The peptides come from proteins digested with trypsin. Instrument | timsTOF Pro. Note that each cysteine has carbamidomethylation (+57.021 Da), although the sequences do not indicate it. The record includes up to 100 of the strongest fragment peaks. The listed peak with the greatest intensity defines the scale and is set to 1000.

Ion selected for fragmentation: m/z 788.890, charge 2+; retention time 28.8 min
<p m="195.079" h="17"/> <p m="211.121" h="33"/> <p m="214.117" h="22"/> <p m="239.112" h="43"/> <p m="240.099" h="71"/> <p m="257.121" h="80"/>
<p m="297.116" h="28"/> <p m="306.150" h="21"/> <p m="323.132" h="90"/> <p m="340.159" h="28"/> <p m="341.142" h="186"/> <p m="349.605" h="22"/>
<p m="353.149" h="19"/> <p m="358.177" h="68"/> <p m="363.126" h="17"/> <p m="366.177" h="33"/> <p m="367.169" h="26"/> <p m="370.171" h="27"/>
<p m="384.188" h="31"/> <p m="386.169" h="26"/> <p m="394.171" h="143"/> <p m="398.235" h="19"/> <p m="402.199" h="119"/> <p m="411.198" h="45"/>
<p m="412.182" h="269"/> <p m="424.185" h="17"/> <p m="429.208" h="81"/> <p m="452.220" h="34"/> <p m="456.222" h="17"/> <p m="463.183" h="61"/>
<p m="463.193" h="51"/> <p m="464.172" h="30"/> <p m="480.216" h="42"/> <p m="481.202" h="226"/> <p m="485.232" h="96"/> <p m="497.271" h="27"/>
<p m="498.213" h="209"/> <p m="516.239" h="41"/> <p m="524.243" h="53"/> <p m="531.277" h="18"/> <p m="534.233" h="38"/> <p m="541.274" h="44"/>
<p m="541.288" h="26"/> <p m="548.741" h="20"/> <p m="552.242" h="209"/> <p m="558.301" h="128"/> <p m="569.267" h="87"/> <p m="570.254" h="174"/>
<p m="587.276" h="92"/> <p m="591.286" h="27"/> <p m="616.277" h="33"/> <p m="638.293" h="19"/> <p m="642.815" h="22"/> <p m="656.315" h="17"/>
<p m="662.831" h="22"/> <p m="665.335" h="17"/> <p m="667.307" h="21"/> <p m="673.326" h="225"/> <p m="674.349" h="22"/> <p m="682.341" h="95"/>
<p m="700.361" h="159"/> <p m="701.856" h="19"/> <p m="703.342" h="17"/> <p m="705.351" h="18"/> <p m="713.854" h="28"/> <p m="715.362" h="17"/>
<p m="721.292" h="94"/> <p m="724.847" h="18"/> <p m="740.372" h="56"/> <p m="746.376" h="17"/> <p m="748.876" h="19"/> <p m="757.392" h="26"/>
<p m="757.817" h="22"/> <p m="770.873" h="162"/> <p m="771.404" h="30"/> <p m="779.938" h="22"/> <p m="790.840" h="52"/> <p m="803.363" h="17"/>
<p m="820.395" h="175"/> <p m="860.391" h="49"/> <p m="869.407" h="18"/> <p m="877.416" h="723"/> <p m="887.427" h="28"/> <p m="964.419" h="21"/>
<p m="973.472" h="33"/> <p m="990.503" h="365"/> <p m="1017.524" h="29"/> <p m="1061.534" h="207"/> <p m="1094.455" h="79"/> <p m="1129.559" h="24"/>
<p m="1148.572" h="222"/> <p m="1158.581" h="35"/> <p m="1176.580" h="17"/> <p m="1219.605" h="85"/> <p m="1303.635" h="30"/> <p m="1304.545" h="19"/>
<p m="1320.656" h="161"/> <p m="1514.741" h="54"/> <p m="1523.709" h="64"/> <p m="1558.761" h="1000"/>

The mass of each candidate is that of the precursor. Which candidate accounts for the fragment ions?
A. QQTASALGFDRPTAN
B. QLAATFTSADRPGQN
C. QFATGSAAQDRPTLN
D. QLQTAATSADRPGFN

Select A (QQTASALGFDRPTAN). Matched b and y ions stand at 19 for A, 1 for B, 3 for C and 1 for D.

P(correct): 0.99
Peaks accounted for: 239.11 b2-H2O, 240.10 b2-NH3, 257.12 b2, 340.16 b3-H2O, 341.14 b3-NH3, 358.18 b3, 384.19 y4-H2O, 402.20 y4, 411.20 b4-H2O, 412.18 b4-NH3, 429.21 b4, 516.24 b5, 531.28 y10^2, 541.27 y5-NH3, 558.30 y5, 569.27 b6-H2O, 570.25 b6-NH3, 587.28 b6, 673.33 y6, 682.34 b7-H2O, 700.36 b7, 713.85 b14-H2O^2, 724.85 y14^2, 757.39 b8, 803.36 y7-NH3, 820.40 y7, 860.39 y8-NH3, 877.42 y8, 887.43 b9-NH3, 973.47 y9-NH3, 990.50 y9, 1061.53 y10, 1148.57 y11, 1219.61 y12, 1303.64 y13-NH3, 1320.66 y13